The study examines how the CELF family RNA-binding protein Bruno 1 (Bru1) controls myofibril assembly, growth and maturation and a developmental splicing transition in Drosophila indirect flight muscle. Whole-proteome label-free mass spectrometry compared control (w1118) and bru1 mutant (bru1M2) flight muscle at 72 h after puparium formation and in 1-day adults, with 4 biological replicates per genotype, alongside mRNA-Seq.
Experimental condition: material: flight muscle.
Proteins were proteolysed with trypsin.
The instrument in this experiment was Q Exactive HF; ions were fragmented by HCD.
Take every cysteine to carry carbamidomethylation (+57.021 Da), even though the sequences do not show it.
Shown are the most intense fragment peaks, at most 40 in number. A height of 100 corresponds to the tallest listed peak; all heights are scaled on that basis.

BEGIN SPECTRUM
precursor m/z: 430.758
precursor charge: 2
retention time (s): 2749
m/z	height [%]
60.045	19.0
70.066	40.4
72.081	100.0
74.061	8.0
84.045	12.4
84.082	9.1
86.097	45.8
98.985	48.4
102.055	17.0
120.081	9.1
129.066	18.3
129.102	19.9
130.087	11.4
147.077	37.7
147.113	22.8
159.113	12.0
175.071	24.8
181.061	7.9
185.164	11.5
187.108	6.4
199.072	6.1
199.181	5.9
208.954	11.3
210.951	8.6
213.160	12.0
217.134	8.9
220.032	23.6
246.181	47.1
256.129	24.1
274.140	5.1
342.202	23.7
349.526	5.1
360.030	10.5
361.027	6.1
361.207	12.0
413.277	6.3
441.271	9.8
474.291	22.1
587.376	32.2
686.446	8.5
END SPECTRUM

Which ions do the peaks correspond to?
mz,ion
147.113,y1 +K
246.181,y2 +V
361.207,y3 +D
474.291,y4 +L
587.376,y5 +L
686.446,y6 +V
175.071,b2 +SS
274.140,b3 +V
129.102,y1-H2O
130.087,y1-NH3
256.129,b3-H2O
60.045,a1
147.077,a2
159.113,SV-CO internal
185.164,VL-CO internal
187.108,SV internal
213.160,VL internal
342.202,LLD internal
413.277,SVLL internal
441.271,VLLD internal
72.081,Imm-V
84.082,Imm-K-NH3
86.097,Imm-L/I

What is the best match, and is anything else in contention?
SSVLLDVK 90%

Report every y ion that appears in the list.
y1, y2, y3, y4, y5 and y6.

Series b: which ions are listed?
b2 and b3.

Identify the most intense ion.
Peak m/z 72.081 -> Imm-V: the immonium ion of valine.